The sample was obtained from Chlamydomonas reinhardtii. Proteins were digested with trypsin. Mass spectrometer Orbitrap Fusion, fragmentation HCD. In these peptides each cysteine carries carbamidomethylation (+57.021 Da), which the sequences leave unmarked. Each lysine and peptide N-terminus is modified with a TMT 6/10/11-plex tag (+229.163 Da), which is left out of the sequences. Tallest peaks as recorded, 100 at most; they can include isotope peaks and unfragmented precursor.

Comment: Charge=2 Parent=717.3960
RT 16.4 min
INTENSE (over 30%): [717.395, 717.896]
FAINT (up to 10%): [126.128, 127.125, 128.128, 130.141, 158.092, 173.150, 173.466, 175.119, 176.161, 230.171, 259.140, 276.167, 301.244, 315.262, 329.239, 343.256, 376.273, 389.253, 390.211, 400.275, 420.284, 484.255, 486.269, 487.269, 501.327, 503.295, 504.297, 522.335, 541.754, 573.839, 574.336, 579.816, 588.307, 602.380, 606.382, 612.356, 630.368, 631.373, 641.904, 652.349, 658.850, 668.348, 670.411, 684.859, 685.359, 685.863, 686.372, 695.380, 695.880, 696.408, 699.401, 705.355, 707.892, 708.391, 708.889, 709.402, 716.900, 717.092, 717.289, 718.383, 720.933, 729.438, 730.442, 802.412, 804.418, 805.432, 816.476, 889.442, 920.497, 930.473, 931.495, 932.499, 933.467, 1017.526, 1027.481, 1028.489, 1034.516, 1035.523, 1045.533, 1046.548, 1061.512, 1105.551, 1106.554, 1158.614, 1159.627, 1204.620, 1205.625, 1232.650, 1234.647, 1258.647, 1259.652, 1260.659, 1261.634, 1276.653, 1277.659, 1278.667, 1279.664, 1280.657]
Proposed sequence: VATEVSDNLTR (0.99)
Monoisotopic mass: 1432.7725 Da; Precursor error: +3.5 ppm; Bonds covered: 10 of 10; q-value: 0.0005; Species: Chlamydomonas reinhardtii; Measured neutral mass: 1432.777 Da; Order not shown by the fragments: none
Ion assignments:
| m/z | ion |
|---|---|
| 126.128 | reporter ion |
| 127.125 | reporter ion |
| 128.128 | reporter ion |
| 130.141 | reporter ion |
| 158.092 | y1-17 |
| 175.119 | y1 |
| 230.171 | intact tag |
| 259.140 | y2-17 |
| 276.167 | y2 |
| 301.244 | a1 |
| 329.239 | b1 |
| 389.253 | y3 |
| 400.275 | b2 |
| 486.269 | y4-17 |
| 487.269 | y4-17 isotope |
| 501.327 | b3 |
| 503.295 | y4 |
| 504.297 | y4 isotope |
| 612.356 | b4-18 |
| 630.368 | b4 |
| 631.373 | b4 isotope |
| 705.355 | y6 |
| 708.391 | parent-18(2+) |
| 708.889 | parent-18(2+) isotope |
| 717.395 | parent(2+) |
| 717.896 | parent(2+) isotope |
| 729.438 | b5 |
| 730.442 | b5 isotope |
| 804.418 | y7 |
| 816.476 | b6 |
| 931.495 | b7 |
| 932.499 | b7 isotope |
| 933.467 | y8 |
| 1034.516 | y9 |
| 1035.523 | y9 isotope |
| 1045.533 | b8 |
| 1105.551 | y10 |
| 1106.554 | y10 isotope |
| 1158.614 | b9 |
| 1159.627 | b9 isotope |